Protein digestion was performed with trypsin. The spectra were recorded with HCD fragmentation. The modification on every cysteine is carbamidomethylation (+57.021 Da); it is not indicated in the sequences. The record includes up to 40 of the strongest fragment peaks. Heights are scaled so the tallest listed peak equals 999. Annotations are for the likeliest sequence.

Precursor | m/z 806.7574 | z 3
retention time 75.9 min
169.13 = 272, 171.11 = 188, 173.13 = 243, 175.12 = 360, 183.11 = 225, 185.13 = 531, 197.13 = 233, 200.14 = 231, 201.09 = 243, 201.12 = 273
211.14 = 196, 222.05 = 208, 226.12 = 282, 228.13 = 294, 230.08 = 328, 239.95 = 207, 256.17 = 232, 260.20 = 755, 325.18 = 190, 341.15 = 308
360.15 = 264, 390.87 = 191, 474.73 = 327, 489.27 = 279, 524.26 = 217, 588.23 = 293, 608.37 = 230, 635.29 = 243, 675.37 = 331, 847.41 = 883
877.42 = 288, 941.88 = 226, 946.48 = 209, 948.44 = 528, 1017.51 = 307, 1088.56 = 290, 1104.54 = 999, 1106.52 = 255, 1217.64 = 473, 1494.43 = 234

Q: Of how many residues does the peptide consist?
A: It has 24 residues.

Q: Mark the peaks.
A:
260.20 y(2)+
489.27 y(4)+
675.37 y(6)+
847.41 y(8)+
946.48 y(9)+
1017.51 y(10)+
1088.56 y(11)+
211.14 b(2)+
877.42 b(8)+
948.44 b(9)+
1104.54 b(11)+
1217.64 b(12)+
171.11 internal AV
185.13 internal IA
201.09 internal EA
228.13 internal AVG
230.08 internal ND
256.17 internal IAA
360.15 internal PFD
635.29 internal PFDAGF

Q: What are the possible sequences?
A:
1) LPFDAGFEAVGIIAAVGDSVNDLK - very high

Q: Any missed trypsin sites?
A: No missed sites.